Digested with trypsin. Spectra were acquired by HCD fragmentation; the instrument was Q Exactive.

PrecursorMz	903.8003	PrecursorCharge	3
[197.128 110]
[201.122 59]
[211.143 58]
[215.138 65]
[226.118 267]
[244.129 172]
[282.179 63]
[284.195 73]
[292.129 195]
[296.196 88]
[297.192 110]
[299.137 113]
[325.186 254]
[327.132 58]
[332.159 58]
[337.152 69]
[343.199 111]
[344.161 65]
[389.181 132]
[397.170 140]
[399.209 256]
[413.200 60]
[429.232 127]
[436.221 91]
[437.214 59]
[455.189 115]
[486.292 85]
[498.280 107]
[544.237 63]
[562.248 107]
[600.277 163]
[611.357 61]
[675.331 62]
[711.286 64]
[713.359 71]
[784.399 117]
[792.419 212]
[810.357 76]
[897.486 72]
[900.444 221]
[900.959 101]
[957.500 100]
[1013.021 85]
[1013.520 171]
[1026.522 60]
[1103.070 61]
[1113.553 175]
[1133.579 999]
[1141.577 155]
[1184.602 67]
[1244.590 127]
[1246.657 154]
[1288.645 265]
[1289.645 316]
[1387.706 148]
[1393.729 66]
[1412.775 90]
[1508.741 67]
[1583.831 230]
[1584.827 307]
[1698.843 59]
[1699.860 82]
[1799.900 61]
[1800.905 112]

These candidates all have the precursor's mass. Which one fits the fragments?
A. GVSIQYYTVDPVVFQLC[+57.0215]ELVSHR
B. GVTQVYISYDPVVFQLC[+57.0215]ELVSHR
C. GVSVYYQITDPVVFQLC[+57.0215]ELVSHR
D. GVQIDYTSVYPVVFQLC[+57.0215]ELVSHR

It's C: GVSVYYQITDPVVFQLC[+57.0215]ELVSHR. Matched fragment ions of the b and y series: 12 for A, 11 for B, 14 for C and 10 for D.

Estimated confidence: fairly confident, 90%
Assigned peaks: y10 isotope 1289.65, y13 isotope 1584.83, b3-H2O 226.12, y10 1288.65, y3 399.21, b4-H2O 325.19, y13 1583.83, y7 900.44, y13++ 792.42, b3 244.13, y8 1013.52, y9 1141.58, y11 1387.71, int ELVS 429.23, int YYQ 455.19, y15 isotope 1800.91, b4 343.20, y4 498.28, int PVV 296.20, y14 isotope 1699.86, y15 1799.90, y5 611.36, int TDPV 413.20, y14 1698.84